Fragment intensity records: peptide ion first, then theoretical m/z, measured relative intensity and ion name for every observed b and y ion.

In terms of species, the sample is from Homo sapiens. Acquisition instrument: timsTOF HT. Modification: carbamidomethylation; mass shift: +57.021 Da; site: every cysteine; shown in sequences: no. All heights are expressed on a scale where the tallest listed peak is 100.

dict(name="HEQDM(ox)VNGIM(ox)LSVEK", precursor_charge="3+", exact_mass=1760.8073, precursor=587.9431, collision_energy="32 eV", data=[(395.167,96,"b3"),(462.256,55,"y4"),(464.185,54,"b8++"),(510.194,56,"b4"),(575.340,100,"y5"),(657.230,64,"b5"),(722.375,44,"y6"),(756.298,45,"b6"),(835.459,49,"y7"),(892.481,47,"y8"),(927.362,30,"b8"),(1006.524,49,"y9"),(1040.447,59,"b9")])

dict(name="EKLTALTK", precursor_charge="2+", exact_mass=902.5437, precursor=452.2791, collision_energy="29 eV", data=[(248.160,31,"y2"),(258.145,61,"b2"),(361.245,40,"y3"),(371.229,37,"b3"),(432.282,35,"y4"),(472.277,22,"b4"),(533.329,72,"y5"),(543.314,20,"b5"),(646.413,100,"y6"),(774.508,25,"y7")])

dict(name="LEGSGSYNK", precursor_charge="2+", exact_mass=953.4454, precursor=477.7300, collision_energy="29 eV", data=[(243.134,17,"b2"),(261.156,13,"y2"),(300.155,10,"b3"),(424.219,11,"y3"),(511.251,13,"y4"),(568.273,18,"y5"),(655.305,44,"y6"),(694.304,11,"b7"),(712.326,100,"y7"),(808.347,5,"b8"),(841.369,47,"y8")])

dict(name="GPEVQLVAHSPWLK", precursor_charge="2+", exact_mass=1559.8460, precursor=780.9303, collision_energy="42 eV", data=[(260.197,15,"y2"),(284.124,65,"b3"),(383.193,40,"b4"),(446.276,14,"y3"),(511.251,22,"b5"),(543.329,100,"y4"),(624.335,31,"b6"),(630.361,63,"y5"),(723.404,33,"b7"),(767.420,66,"y6"),(794.441,18,"b8"),(838.457,75,"y7"),(931.500,21,"b9"),(937.525,96,"y8"),(1018.532,20,"b10"),(1050.609,41,"y9"),(1115.584,7,"b11"),(1178.668,41,"y10"),(1277.736,15,"y11"),(1301.664,5,"b12"),(1406.779,8,"y12"),(1414.748,7,"b13")])

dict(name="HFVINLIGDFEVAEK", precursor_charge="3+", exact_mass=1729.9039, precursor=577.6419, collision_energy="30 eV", data=[(276.155,10,"y2"),(285.135,10,"b2"),(347.193,10,"y3"),(361.690,9,"y6++"),(384.203,15,"b3"),(446.261,9,"y4"),(497.287,27,"b4"),(504.256,15,"y9++"),(575.304,14,"y5"),(611.330,92,"b5"),(722.372,24,"y6"),(724.414,100,"b6"),(837.399,14,"y7"),(837.498,6,"b7"),(894.420,66,"y8"),(1007.504,8,"y9"),(1009.547,12,"b9")])

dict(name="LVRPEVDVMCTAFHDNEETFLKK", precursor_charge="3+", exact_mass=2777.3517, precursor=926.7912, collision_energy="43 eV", data=[(213.160,33,"b2"),(275.208,30,"y2"),(369.261,31,"b3"),(383.229,16,"y6++"),(388.292,29,"y3"),(405.229,11,"b7++"),(454.764,22,"b8++"),(520.284,9,"b9++"),(535.360,17,"y4"),(562.285,32,"y9++"),(595.356,16,"b5"),(600.299,21,"b10++"),(630.815,66,"y10++"),(636.408,57,"y5"),(650.823,19,"b11++"),(686.342,23,"b12++"),(694.425,18,"b6"),(704.349,34,"y11++"),(739.867,19,"y12++"),(759.876,14,"b13++"),(765.451,17,"y6"),(790.391,13,"y13++"),(809.452,100,"b7"),(828.405,18,"b14++"),(870.406,31,"y14++"),(885.919,50,"b15++"),(894.493,16,"y7"),(908.520,27,"b8"),(935.927,11,"y15++"),(942.940,16,"b16++"),(985.461,46,"y16++"),(1007.461,49,"b17++"),(1008.536,20,"y8"),(1039.560,34,"b9"),(1042.974,16,"y17++"),(1071.983,33,"b18++"),(1092.509,14,"y18++"),(1122.507,41,"b19++"),(1123.563,40,"y9"),(1196.041,36,"b20++"),(1199.591,7,"b10"),(1205.556,12,"y20++"),(1252.583,16,"b21++"),(1260.622,19,"y10"),(1283.607,11,"y21++"),(1300.639,13,"b11"),(1316.630,15,"b22++"),(1371.676,7,"b12"),(1407.690,22,"y11"),(1478.727,13,"y12"),(1518.744,19,"b13")])